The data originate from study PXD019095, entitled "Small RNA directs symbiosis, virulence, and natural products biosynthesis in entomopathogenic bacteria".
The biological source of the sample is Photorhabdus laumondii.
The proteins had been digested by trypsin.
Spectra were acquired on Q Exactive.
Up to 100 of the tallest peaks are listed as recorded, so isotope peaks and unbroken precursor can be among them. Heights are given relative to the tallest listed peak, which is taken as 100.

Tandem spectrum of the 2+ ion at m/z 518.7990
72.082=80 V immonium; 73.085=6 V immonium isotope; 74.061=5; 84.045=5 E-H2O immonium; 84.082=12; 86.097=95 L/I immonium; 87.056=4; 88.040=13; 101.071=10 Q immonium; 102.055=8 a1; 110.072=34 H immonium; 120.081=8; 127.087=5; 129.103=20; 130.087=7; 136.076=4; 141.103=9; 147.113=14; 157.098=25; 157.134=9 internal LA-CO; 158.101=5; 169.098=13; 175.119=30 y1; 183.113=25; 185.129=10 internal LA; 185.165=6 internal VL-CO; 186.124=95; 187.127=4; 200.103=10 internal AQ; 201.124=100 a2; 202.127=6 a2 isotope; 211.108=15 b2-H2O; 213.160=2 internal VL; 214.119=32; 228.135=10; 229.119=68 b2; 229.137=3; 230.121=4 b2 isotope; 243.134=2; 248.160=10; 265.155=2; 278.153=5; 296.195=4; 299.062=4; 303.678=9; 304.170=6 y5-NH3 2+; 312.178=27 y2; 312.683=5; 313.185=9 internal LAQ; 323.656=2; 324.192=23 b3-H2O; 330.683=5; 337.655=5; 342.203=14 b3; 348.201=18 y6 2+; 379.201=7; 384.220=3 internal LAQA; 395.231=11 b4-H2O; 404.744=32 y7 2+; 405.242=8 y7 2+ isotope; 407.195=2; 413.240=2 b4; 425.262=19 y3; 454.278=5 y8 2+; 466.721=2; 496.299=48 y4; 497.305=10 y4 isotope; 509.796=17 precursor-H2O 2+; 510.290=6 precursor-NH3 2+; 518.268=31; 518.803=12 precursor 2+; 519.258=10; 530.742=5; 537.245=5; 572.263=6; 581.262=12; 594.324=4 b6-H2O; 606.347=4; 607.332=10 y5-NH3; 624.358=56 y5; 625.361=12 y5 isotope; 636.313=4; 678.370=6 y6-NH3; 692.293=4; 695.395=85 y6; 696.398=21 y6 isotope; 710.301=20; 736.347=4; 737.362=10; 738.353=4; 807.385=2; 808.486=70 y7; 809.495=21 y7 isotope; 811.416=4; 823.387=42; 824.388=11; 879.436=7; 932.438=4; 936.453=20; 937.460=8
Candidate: EVLAQAIHR, 99%
Mods: none
Error: +0.9 ppm
Matched intensity: 64%
Backbone bonds with an ion: 8 of 8
Source protein: Two-component system response regulator GlrR (glrR, A0A6L9JU75)
Location: 172-180
Protein's organism: Photorhabdus laumondii
Observed mass: 1035.583 Da
Order not shown by the fragments: none
Looks chimeric with: VGAATEVEMK/2 at m/z 517.76, with y1 147.113, b2 157.098, b3 228.135, y2 278.153, y3 407.195, y6 736.347, y7 807.385